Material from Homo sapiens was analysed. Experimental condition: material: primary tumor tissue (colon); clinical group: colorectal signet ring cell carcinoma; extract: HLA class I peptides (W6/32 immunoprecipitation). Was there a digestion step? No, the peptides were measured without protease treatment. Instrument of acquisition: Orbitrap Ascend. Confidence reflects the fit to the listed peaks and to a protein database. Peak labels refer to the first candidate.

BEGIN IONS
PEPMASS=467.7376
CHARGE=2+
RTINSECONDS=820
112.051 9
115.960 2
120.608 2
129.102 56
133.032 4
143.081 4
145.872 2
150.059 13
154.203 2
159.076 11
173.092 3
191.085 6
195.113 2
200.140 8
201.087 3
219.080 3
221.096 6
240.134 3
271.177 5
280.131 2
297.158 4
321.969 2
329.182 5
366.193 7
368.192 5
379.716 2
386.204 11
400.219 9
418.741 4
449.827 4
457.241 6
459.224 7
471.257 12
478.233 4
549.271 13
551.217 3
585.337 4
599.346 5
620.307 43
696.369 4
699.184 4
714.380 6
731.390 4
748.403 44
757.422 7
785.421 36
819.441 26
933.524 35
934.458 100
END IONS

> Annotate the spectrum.
* 150.059 = y1
* 221.096 = y2
* 478.233 = y4
* 549.271 = y5
* 620.307 = y6
* 748.403 = y7
* 819.441 = y8
* 386.204 = b4
* 457.241 = b5
* 585.337 = b6
* 714.380 = b7
* 785.421 = b8
* 366.193 = y7-NH3++
* 297.158 = b3-H2O
* 368.192 = b4-H2O
* 696.369 = b7-H2O
* 159.076 = a2
* 757.422 = a8
* 459.224 = p-NH3++
* 143.081 = AA internal
* 173.092 = EA-CO internal
* 200.140 = AK internal
* 201.087 = EA internal
* 271.177 = AKA internal
* 329.182 = AKE internal
* 400.219 = AAKE internal

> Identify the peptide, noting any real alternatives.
{"DAKAAKEAM": "confident"}